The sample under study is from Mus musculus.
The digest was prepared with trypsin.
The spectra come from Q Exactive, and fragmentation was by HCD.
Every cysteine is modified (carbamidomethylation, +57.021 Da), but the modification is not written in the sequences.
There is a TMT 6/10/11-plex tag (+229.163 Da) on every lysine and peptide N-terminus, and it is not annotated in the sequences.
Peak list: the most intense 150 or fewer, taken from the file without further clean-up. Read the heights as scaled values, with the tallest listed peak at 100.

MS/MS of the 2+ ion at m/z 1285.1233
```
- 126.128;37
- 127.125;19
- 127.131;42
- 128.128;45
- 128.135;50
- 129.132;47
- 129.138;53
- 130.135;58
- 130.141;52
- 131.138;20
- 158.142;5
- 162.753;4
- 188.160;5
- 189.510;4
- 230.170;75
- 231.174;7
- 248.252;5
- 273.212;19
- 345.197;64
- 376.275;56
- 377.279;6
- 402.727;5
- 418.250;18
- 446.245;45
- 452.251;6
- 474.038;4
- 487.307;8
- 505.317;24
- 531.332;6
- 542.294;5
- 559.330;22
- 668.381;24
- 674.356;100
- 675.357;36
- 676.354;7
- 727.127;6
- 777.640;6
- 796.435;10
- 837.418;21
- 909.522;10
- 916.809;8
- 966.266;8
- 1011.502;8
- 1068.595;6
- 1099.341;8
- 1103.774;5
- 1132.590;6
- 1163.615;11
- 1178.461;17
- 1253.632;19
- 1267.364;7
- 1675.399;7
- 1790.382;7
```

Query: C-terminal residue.
It is lysine (K).

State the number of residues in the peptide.
It has 18 residues.

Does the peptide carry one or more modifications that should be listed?
Yes, report oxidation on M10.

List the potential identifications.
{"DTLDYSSNTM[+15.9949]ESALQYEK": 0.99}

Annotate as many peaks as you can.
126.128 is reporter, 127.125 is reporter, 127.131 is reporter, 128.128 is reporter, 128.135 is reporter, 129.132 is reporter, 129.138 is reporter, 130.135 is reporter, 130.141 is reporter, 131.138 is reporter, 230.170 is intact tag, 231.174 is intact tag M+1, 345.197 is b1, 376.275 is y1, 377.279 is y1 M+1, 418.250 is a2, 446.245 is b2, 487.307 is y2-H2O, 505.317 is y2, 531.332 is a3, 559.330 is b3, 668.381 is y3, 674.356 is b4, 675.357 is b4 M+1, 796.435 is y4, 837.418 is b5, 909.522 is y5

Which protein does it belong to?
Cysteine--tRNA ligase, cytoplasmic (Cars1, Q9ER72), residues 523 to 540.

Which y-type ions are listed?
y1, y2, y3, y4 and y5.

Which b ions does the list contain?
b1, b2, b3, b4 and b5.

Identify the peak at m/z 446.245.
m/z 446.245 corresponds to b2, i.e. the first 2 residues (DT), charge 1+.